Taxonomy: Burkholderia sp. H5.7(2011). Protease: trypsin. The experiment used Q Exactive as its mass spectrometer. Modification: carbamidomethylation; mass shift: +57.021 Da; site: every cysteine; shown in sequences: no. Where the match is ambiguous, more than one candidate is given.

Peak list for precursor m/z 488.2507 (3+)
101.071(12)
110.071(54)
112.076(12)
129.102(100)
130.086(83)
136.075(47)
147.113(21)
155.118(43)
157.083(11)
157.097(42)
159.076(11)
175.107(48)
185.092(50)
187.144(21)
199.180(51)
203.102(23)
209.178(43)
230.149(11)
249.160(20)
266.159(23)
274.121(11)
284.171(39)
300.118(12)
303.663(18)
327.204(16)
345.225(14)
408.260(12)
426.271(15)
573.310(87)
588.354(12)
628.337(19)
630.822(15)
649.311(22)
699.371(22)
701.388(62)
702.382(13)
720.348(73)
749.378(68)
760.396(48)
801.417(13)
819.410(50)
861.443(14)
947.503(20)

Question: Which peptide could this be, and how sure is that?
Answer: TTDPTKVAAYMHK
Conf.: 99%

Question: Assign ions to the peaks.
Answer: y1 147.113, y2 284.171, y5 649.311, y6 720.348, y7 819.410, y8 947.503, y10++ 573.310, y11++ 630.822, b2 203.102, y1-H2O 129.102, y1-NH3 130.086, y2-H2O 266.159, b2-H2O 185.092, b3-H2O 300.118, a2 175.107, int(TK) 230.149, int(PTK) 327.204, int(PTKV) 426.271, immonium H 110.071, immonium Y 136.075

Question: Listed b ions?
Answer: b2.

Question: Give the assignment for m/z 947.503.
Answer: For m/z 947.503, the assignment is y8: the last 8 residues (KVAAYMHK), charge 1+.